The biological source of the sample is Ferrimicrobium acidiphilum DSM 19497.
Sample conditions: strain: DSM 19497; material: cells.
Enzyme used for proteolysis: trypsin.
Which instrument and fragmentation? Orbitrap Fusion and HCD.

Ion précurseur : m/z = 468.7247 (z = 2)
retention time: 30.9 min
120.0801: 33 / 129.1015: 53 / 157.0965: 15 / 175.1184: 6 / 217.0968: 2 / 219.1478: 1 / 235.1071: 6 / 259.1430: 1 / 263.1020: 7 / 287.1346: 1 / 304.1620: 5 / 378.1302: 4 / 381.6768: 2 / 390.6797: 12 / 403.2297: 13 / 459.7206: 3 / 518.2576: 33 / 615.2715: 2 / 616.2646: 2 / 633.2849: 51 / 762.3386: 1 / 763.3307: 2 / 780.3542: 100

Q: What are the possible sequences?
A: GVFDDVER
ID confidence: 99%
Other candidates: -

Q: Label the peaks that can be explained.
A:
immonium F 120.0801
a2 129.1015
b2 157.0965
y1 175.1184
internal FD-CO 235.1071
internal FD 263.1020
y2-NH3 287.1346
b3 304.1620
internal FDD 378.1302
y6-H2O++ 381.6768
y6++ 390.6797
y3 403.2297
parent-H2O++ 459.7206
y4 518.2576
b6-H2O 615.2715
y5-NH3 616.2646
b6 633.2849
b7 762.3386
y6-NH3 763.3307
y6 780.3542

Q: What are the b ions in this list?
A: b2, b3, b6 and b7.

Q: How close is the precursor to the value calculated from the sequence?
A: The calculated m/z comes out at 468.7247, for an error of 0.0 ppm.

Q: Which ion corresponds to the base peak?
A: m/z 780.3542 is assigned as y6, that is, the last 6 residues (FDDVER), charge 1+.